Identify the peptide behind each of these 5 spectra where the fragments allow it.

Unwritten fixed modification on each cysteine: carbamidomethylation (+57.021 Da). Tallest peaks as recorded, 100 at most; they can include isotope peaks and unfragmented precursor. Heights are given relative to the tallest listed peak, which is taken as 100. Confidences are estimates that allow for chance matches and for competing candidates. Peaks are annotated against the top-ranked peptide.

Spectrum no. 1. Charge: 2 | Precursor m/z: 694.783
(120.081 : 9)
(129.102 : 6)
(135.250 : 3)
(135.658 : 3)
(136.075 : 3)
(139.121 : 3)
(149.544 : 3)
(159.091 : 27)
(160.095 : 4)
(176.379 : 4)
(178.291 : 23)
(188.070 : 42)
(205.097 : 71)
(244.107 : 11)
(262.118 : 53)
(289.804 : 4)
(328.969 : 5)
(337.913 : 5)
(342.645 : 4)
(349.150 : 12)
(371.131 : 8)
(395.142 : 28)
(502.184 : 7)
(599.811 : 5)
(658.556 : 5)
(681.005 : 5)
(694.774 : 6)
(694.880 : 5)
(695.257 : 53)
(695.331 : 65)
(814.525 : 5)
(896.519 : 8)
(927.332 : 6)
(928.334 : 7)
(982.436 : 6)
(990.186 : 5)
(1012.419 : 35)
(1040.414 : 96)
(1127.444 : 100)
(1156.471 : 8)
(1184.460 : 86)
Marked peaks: no assignments
Peptide matches: unknown

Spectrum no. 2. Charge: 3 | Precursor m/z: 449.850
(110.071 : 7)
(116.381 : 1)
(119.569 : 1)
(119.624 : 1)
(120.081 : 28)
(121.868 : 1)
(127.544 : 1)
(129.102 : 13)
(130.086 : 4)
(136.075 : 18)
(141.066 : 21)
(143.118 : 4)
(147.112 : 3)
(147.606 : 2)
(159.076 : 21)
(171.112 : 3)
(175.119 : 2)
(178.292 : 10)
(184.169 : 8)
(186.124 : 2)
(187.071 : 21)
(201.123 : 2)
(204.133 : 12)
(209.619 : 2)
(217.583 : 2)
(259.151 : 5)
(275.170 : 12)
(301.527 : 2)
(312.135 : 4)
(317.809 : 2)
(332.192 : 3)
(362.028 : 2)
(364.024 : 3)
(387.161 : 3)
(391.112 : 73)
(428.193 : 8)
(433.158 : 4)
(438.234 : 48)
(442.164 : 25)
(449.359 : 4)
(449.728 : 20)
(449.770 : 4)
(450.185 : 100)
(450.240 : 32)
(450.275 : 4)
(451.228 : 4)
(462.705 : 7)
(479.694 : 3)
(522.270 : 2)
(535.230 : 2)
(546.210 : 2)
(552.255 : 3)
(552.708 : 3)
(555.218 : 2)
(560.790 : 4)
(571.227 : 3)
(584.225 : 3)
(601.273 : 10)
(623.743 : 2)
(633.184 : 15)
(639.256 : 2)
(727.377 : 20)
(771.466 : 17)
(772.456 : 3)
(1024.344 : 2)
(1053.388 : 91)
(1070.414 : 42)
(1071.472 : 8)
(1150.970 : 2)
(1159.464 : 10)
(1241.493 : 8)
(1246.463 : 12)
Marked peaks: no assignments
Peptide matches: no confident match

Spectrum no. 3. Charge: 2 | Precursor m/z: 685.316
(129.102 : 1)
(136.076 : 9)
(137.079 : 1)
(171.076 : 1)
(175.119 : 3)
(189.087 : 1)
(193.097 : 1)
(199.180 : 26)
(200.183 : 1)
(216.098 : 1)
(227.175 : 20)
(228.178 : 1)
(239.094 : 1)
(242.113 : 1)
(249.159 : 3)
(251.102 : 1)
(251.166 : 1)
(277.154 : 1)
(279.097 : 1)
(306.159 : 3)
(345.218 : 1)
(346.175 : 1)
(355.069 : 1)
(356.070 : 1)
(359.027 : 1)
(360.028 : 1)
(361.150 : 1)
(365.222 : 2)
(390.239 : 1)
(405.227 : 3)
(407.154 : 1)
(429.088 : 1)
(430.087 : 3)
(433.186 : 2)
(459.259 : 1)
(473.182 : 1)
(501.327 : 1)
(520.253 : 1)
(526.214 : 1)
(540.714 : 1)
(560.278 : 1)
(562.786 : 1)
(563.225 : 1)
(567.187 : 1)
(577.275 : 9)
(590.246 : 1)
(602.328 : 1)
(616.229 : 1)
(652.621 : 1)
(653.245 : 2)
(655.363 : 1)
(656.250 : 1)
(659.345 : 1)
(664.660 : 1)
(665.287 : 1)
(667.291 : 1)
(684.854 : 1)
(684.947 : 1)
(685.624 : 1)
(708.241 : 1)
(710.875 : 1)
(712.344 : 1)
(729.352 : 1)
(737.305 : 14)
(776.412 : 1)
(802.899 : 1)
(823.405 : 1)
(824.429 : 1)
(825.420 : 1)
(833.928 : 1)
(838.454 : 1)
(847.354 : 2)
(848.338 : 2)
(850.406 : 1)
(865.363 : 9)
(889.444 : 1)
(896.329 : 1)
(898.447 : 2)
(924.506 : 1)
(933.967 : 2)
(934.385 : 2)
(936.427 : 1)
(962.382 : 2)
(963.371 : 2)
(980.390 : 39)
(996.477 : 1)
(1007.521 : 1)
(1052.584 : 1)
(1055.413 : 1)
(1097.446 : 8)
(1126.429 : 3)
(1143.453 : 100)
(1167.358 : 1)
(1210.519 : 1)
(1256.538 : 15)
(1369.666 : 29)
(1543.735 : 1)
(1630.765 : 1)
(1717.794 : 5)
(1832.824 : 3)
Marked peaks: {"1143.45": "y9", "980.39": "y8", "199.18": "a2", "227.18": "b2", "1256.54": "y10", "737.31": "y6", "136.08": "immonium Y", "577.28": "y5", "865.36": "y7", "1126.43": "y9-NH3", "175.12": "y1", "249.16": "int. LY-CO", "405.23": "y3", "306.16": "y2", "848.34": "y7-NH3", "847.35": "y7-H2O", "962.38": "y8-H2O", "433.19": "y7++", "963.37": "y8-NH3", "200.18": "a2 isotope", "390.24": "b3", "228.18": "b2 isotope", "277.15": "int. LY", "520.25": "y4", "567.19": "int. YS[Formyl]QC", "251.10": "int. YS[Formyl]-CO", "279.10": "int. YS[Formyl]", "137.08": "immonium Y isotope", "563.23": "y9-H2O++", "407.15": "int. YS[Formyl]Q"}
Peptide matches:
#1 ILYS[Formyl]QCGDVMR | 0.90
Modified residues: formylation on S4; Explained intensity: 77%

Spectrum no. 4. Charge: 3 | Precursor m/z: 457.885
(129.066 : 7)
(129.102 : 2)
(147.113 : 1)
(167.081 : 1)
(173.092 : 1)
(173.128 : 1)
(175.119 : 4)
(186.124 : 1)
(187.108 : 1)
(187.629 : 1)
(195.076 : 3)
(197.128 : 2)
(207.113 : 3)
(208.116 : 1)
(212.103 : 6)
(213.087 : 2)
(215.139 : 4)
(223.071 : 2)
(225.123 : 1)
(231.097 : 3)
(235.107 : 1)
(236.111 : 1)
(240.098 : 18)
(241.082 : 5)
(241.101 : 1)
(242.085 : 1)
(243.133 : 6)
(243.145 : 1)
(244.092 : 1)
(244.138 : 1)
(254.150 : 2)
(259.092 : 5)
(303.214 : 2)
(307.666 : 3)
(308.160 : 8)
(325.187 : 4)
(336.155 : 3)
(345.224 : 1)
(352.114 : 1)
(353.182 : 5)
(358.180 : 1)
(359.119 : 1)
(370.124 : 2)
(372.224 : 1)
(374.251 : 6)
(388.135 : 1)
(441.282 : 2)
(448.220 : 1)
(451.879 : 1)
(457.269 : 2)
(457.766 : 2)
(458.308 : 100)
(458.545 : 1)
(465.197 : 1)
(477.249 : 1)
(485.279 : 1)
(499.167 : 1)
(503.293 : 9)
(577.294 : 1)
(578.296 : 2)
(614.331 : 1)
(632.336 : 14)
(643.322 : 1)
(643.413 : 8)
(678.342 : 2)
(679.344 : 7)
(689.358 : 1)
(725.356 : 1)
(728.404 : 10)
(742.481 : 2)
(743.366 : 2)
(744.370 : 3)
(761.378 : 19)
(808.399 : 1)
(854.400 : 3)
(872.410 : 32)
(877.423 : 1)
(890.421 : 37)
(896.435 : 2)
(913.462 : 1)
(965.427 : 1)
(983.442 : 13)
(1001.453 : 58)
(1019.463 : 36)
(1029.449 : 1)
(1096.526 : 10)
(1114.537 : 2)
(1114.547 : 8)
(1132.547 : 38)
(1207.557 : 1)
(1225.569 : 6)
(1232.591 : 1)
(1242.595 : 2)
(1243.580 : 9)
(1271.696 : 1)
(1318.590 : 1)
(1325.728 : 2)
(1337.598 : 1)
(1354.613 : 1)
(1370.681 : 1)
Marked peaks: no assignments
Peptide matches: not identified

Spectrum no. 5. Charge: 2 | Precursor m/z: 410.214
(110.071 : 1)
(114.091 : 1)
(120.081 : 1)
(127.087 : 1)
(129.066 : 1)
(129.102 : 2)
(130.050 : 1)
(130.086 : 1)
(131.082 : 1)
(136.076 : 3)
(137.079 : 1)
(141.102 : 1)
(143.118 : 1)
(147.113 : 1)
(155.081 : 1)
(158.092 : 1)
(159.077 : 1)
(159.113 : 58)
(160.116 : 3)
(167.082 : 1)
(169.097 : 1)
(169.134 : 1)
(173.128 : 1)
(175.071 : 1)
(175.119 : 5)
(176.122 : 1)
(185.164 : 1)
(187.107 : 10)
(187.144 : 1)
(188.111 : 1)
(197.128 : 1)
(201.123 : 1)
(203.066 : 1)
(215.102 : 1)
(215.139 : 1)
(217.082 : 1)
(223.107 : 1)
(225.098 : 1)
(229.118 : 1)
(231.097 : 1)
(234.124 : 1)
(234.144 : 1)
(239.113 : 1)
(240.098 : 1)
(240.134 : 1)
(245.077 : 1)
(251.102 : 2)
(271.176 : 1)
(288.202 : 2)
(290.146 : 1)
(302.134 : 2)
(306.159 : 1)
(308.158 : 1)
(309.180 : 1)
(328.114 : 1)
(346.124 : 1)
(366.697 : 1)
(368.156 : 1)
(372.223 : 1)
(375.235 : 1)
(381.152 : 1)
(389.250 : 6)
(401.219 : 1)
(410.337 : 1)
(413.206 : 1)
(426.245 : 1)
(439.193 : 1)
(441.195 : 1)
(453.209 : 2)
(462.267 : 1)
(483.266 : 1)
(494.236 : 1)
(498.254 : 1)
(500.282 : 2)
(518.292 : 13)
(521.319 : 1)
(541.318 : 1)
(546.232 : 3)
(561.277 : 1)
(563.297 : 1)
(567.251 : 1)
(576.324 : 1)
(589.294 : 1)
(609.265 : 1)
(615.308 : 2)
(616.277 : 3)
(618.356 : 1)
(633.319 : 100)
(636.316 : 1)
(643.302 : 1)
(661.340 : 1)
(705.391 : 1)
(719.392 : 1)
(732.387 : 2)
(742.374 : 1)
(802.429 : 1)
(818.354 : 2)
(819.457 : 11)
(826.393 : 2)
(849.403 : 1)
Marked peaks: {"633.32": "y5", "159.11": "a2", "518.29": "y4", "187.11": "b2", "389.25": "y3", "175.12": "y1", "160.12": "a2 isotope", "615.31": "y5-H2O", "732.39": "y6", "500.28": "y4-H2O", "302.13": "b3", "288.20": "y2", "245.08": "int. DE", "271.18": "y2-NH3", "346.12": "int. DET", "372.22": "y3-NH3", "197.13": "int. TL-H2O", "328.11": "int. DET-H2O", "158.09": "y1-NH3", "215.10": "int. VD", "308.16": "y5-H2O++", "217.08": "int. DE-CO", "215.14": "int. TL", "188.11": "b2 isotope", "366.70": "y6++", "176.12": "y1 isotope", "187.14": "int. TL-CO", "169.10": "b2-H2O", "231.10": "int. ET"}
Peptide matches:
#1 SVDETLR | 0.90
Modified residues: none; Explained intensity: 77%

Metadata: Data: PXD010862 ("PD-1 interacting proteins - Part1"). The sample analysed here came from Mus musculus. Enzymatic digestion was performed using trypsin. The peptides were measured on Orbitrap Fusion Lumos. Peaks come from MaxQuant's processed lists, in which most multiply charged fragments are given as 1+.